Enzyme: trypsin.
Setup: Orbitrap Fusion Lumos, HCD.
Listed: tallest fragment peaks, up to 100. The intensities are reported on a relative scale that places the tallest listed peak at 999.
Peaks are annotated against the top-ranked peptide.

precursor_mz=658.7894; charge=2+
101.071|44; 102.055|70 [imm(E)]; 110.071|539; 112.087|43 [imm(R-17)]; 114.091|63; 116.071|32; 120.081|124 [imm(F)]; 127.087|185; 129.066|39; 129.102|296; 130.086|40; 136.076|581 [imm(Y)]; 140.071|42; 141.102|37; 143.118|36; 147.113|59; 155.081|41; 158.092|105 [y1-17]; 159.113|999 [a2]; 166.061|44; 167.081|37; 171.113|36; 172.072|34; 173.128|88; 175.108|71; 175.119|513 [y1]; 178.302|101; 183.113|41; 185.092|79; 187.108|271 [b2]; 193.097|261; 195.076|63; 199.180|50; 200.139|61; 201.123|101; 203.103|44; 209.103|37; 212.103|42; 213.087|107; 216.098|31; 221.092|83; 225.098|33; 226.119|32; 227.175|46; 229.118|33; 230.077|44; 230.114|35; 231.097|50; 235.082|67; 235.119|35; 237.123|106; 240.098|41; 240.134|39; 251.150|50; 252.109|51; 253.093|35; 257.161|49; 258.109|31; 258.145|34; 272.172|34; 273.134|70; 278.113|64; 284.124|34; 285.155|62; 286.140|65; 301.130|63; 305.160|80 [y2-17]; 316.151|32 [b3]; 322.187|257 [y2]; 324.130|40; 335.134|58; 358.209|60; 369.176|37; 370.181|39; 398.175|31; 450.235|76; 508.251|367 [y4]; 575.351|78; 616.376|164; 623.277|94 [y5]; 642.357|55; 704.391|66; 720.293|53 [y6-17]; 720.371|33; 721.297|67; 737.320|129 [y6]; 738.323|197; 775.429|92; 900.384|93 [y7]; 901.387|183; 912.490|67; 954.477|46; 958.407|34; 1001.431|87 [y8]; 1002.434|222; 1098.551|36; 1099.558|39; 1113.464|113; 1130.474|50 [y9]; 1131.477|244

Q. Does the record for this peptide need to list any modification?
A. No, none.

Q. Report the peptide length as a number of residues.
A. The peptide has 11 residues.

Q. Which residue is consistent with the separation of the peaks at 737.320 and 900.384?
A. Delta = 163.064; match: tyrosine (Y) (residue mass 163.063).

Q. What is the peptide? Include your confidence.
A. SVETYNDGEFR
Certainty: confident, 99%

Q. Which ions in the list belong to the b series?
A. b2 and b3.